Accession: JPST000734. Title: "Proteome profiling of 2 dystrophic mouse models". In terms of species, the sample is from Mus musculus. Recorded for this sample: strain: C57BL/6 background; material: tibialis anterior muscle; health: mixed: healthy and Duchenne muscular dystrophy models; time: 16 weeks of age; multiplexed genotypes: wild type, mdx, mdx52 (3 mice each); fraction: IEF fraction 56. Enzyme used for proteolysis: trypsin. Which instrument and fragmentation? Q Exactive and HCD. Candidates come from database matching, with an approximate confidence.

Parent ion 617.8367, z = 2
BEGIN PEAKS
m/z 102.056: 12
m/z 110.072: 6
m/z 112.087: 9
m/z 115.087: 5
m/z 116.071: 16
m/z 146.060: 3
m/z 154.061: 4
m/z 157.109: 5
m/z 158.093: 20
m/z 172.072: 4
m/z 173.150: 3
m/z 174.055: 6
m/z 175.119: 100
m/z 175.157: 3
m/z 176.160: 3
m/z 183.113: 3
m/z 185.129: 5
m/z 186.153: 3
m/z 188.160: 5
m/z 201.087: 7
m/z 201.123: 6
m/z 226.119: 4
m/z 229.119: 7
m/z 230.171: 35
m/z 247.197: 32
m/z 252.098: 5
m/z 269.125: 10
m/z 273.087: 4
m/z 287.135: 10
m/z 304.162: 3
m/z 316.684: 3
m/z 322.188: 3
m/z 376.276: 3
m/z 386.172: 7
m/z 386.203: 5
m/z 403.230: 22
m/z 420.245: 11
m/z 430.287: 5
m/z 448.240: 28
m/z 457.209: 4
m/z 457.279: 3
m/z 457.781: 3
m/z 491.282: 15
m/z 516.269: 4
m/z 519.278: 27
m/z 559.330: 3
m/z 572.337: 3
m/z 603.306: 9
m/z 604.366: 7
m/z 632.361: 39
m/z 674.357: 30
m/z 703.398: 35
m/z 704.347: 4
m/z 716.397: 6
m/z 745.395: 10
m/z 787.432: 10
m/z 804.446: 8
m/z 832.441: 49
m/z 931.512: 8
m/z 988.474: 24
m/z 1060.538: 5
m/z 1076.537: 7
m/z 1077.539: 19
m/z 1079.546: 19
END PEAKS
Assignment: [TMT6plex]-W[Dioxidation]ALAEVER [probable]
PTMs: a TMT 6/10/11-plex tag on the N-terminus and dioxidation on W1
Chemical formula: C52[13C]4H88N13[15N]O17
Precursor error: +2.6 ppm
Intensity explained: 64%
Cleavages seen: 7 of 7
Observed mass: 1233.659 Da
Order not shown by the fragments: none
Peak identities: 175.119: y1 +R, 304.162: y2 +E, 403.230: y3 +V, 603.306: y5 +AE, 716.397: y6 +L, 787.432: y7 +A, 448.240: b1 +[TMT6plex]-W[Dioxidation], 519.278: b2 +A, 632.361: b3 +L, 703.398: b4 +A, 832.441: b5 +E, 931.512: b6 +V, 157.109: y1-H2O, 158.093: y1-NH3, 287.135: y2-NH3, 386.203: y3-NH3, 420.245: a1, 491.282: a2, 604.366: a3, 804.446: a5, 185.129: internal AL, 201.087: internal AE, 201.123: internal EV-CO, 229.119: internal EV, 102.056: imm. E, 112.087: imm. R-NH3, 230.171: intact tag